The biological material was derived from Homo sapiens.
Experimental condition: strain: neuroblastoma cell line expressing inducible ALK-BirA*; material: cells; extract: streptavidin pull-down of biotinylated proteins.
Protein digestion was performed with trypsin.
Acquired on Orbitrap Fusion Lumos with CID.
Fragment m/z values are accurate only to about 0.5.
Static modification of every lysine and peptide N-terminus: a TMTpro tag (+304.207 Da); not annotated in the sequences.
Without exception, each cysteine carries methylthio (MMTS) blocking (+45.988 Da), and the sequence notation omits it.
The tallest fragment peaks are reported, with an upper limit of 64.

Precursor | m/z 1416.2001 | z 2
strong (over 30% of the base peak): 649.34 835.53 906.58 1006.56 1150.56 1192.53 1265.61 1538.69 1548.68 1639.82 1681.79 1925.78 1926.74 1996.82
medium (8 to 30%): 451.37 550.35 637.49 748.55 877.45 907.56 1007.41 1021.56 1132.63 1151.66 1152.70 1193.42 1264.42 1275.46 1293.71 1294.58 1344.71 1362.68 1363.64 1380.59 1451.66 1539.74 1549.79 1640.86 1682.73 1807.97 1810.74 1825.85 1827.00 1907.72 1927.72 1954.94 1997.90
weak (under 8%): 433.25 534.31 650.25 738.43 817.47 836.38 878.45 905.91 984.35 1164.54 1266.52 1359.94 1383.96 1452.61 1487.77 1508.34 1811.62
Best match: QTDVEEWTSWDEDAPTSVK - 99%
Formula: C112[13C]14H189N25[15N]4O44
Theoretical neutral mass: 2830.3794 Da
Mass error: +2.2 ppm
Backbone bonds with an ion: 18 of 18
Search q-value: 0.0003
Protein match: Receptor-binding cancer antigen expressed on SiSo cells (EBAG9, O00559)
Observed mass: 2830.386 Da
Residues whose order the peaks leave open: none
Fragment assignments: [(433.25, "b1"), (451.37, "y1"), (534.31, "b2"), (550.35, "y2"), (637.49, "y3"), (649.34, "b3"), (650.25, "b3 isotope"), (738.43, "y4"), (748.55, "b4"), (817.47, "y5-H2O"), (835.53, "y5"), (836.38, "y5 isotope"), (877.45, "b5"), (878.45, "b5 isotope"), (906.58, "y6"), (907.56, "y6 isotope"), (1006.56, "b6"), (1007.41, "b6 isotope"), (1021.56, "y7"), (1132.63, "y8-H2O"), (1150.56, "y8"), (1151.66, "y8 isotope"), (1164.54, "a7"), (1192.53, "b7"), (1193.42, "b7 isotope"), (1265.61, "y9"), (1266.52, "y9 isotope"), (1275.46, "b8-H2O"), (1293.71, "b8"), (1294.58, "b8 isotope"), (1362.68, "b9-H2O"), (1380.59, "b9"), (1451.66, "y10"), (1452.61, "y10 isotope"), (1538.69, "y11"), (1539.74, "y11 isotope"), (1548.68, "b10-H2O"), (1549.79, "b10-H2O isotope"), (1639.82, "y12"), (1640.86, "y12 isotope"), (1681.79, "b11"), (1682.73, "b11 isotope"), (1807.97, "y13-H2O"), (1810.74, "b12"), (1811.62, "b12 isotope"), (1825.85, "y13"), (1827.00, "y13 isotope"), (1907.72, "b13-H2O"), (1925.78, "b13"), (1926.74, "b13 isotope"), (1954.94, "y14"), (1996.82, "b14"), (1997.90, "b14 isotope")]